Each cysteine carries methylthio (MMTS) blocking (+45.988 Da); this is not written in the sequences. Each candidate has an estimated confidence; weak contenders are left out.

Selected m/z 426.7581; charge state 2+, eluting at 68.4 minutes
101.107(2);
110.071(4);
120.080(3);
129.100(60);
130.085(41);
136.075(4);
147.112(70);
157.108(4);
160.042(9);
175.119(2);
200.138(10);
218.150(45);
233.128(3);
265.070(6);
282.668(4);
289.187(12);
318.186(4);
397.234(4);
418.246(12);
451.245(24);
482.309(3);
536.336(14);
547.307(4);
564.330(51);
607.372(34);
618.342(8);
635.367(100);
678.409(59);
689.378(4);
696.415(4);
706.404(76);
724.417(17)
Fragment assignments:
y1+ 147.112
y2+ 218.150
y3+ 289.187
y6+ 696.415
b3+ 451.245
b4+ 564.330
b4++ 282.668
b5+ 635.367
b5++ 318.186
b6+ 706.404
y1-NH3+ 130.085
y2-H2O+ 200.138
b4-NH3+ 547.307
b5-NH3+ 618.342
b6-NH3+ 689.378
a4+ 536.336
a5+ 607.372
a6+ 678.409
precursor-NH3++ 418.246
K immonium 101.107
F immonium 120.080
Peptide: RFFLAAK
Match probability: 99%
Mods: none; Cleavages seen: 5 of 6; Source protein: Sushi domain-containing protein (HPBE_LOCUS1973, A0A183F730); Organism: Heligmosomoides polygyrus; Measured neutral mass: 851.502 Da

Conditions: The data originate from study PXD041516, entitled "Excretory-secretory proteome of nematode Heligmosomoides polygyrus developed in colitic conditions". Derived from Heligmosomoides polygyrus bakeri. The study compares the excretory-secretory proteins of Heligmosomoides polygyrus bakeri fourth-stage larvae, males and females, that developed in mice with dextran sulphate sodium-induced colitis or in untreated control mice. Larvae were collected six days after infection, cultured by sex, and their secreted proteins identified by LC-MS/MS. Enzyme used for proteolysis: trypsin. The measurements were made on LTQ Orbitrap Elite.